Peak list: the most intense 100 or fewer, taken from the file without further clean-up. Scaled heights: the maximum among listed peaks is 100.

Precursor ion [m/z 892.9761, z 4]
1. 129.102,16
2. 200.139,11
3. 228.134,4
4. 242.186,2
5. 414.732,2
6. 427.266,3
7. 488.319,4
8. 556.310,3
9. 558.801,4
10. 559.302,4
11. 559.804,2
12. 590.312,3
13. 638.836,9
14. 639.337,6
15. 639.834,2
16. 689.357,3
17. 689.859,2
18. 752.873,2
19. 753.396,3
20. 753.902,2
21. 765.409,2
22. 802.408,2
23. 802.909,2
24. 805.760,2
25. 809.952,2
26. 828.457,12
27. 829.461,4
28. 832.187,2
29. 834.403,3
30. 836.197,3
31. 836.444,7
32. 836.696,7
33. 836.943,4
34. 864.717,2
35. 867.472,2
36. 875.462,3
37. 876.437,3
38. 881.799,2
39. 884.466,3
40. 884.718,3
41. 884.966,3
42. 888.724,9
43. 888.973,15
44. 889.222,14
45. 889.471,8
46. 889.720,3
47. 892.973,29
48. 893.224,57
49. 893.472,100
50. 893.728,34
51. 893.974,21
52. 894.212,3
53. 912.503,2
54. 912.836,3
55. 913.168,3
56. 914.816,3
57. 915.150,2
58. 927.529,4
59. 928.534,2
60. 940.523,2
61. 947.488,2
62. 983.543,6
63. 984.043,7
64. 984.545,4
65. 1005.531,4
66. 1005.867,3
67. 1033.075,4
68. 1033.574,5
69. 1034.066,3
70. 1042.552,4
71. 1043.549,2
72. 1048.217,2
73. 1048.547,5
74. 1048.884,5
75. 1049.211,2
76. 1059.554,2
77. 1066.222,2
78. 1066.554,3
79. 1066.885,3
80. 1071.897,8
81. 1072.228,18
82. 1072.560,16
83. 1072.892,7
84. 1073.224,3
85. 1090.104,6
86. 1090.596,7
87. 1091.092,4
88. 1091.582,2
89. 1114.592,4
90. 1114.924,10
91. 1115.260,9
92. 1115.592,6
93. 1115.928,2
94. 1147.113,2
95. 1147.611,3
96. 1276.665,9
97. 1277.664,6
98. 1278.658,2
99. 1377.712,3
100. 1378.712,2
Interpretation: NLKAEYDLSNNKNVSFILKTPHDVPQDILSR (secure, 99%)
Modifications: none
Formula: C158H254N44O50
Theoretical neutral mass: 3567.8685 Da
Error: +1.9 ppm
Intensity explained: 82%
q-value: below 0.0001
Protein match: Valine--tRNA ligase (valS, B2UMS7)
Taxon: Akkermansia muciniphila
Stretches of unproven order: N1-L2, Y6-D7, S9-K12, S15-I17, L18-K19, P25-D27, I28-R31
Assigned peaks: y4 (488.319) | y7 (828.457) | y7 2+ (414.732) | y8 (927.529) | y9 (1042.552) | y10 2+ (590.312) | y11 (1276.665) | y11 2+ (638.836) | y12 (1377.712) | y12 2+ (689.357) | y14 2+ (809.952) | y17 2+ (983.543) | y18 2+ (1033.075) | y19 2+ (1090.104) | y24 3+ (912.503) | y27 3+ (1048.217) | y28 3+ (1071.897) | y29 3+ (1114.592) | y29 4+ (836.197) | b2 (228.134) | b4 (427.266) | b5 (556.310) | b7 (834.403) | b8 (947.488) | b13 2+ (752.873) | b14 2+ (802.408) | b20 2+ (1147.113) | a2 (200.139) | precursor-NH3 4+ (888.724) | precursor 4+ (892.973) | int(LK) (242.186) | y11 2+ M+1 (639.337) | y11 2+ M+2 (639.834) | y12 2+ M+1 (689.859) | b14 2+ M+1 (802.909) | y7 M+1 (829.461) | y29 4+ M+1 (836.444) | y29 4+ M+2 (836.696) | y29 4+ M+3 (836.943) | precursor-NH3 4+ M+1 (888.973) | precursor-NH3 4+ M+2 (889.222) | precursor-NH3 4+ M+3 (889.471) | precursor 4+ M+1 (893.224) | precursor 4+ M+2 (893.472) | precursor 4+ M+3 (893.728) | y24 3+ M+1 (912.836) | y24 3+ M+2 (913.168) | y8 M+1 (928.534) | y17 2+ M+1 (984.043) | y17 2+ M+2 (984.545) | y18 2+ M+1 (1033.574) | y9 M+1 (1043.549) | y27 3+ M+1 (1048.547) | y27 3+ M+2 (1048.884) | y27 3+ M+3 (1049.211) | y28 3+ M+1 (1072.228) | y28 3+ M+2 (1072.560) | y28 3+ M+3 (1072.892) | y19 2+ M+1 (1090.596) | y19 2+ M+2 (1091.092) | y29 3+ M+1 (1114.924) | y29 3+ M+2 (1115.260) | y29 3+ M+3 (1115.592) | b20 2+ M+1 (1147.611) | y11 M+1 (1277.664) | y11 M+2 (1278.658) | y12 M+1 (1378.712)

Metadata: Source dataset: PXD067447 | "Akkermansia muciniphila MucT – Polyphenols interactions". organism=Akkermansia muciniphila ATCC BAA-835. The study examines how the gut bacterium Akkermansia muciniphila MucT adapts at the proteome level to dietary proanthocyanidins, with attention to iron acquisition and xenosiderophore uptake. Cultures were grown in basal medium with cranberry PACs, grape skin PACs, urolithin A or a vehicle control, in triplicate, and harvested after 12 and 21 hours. The sample: strain: MucT (ATCC BAA-835); material: cells; medium: basal medium; treatment: vehicle control; time: 12 h. Proteins were digested with trypsin. MS/MS on Orbitrap Exploris 480, fragmentation by HCD.